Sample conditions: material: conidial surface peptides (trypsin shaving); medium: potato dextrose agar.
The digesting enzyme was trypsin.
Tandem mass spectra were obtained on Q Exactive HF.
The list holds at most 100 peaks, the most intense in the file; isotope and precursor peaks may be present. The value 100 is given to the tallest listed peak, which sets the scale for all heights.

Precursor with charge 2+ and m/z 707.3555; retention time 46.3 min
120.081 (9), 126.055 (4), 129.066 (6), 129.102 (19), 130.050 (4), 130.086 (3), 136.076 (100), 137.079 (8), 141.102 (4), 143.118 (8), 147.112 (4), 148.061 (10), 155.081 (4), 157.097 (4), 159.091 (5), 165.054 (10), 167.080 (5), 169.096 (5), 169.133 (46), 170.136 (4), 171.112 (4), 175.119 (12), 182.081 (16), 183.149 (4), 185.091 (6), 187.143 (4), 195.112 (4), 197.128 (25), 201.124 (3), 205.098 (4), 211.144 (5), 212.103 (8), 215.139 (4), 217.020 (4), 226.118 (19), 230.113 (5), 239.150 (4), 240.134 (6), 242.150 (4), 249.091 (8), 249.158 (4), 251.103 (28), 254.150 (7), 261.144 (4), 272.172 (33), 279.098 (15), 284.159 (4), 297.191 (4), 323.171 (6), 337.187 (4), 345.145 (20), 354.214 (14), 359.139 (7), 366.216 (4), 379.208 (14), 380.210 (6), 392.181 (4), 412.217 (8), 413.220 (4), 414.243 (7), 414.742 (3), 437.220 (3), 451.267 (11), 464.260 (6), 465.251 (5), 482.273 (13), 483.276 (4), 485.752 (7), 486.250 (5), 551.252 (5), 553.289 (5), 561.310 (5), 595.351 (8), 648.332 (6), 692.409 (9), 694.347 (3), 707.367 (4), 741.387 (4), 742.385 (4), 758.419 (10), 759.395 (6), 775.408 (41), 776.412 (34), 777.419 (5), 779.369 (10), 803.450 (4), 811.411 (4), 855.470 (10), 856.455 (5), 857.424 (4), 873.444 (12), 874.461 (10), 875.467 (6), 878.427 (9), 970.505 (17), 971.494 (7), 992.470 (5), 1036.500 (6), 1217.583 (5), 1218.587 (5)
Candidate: VPPQKQLYDYY (outside chance, 30%); alternatively none of these (favoured, 70%)
What each peak is:
- immonium Y, 136.08
- immonium Y iso1, 137.08
- a2, 169.13
- a2 iso1, 170.14
- y1, 182.08
- b2, 197.13
- PPQ internal, 323.17
- y2, 345.15
- PQK internal, 354.21
- LYD internal, 392.18
- PPQK internal, 451.27
- PQKQ internal, 482.27
- PQKQ internal iso1, 483.28
- PPQKQL internal, 692.41
- PQKQLY internal, 758.42
- y7, 992.47
- y9, 1217.58
- y9 iso1, 1218.59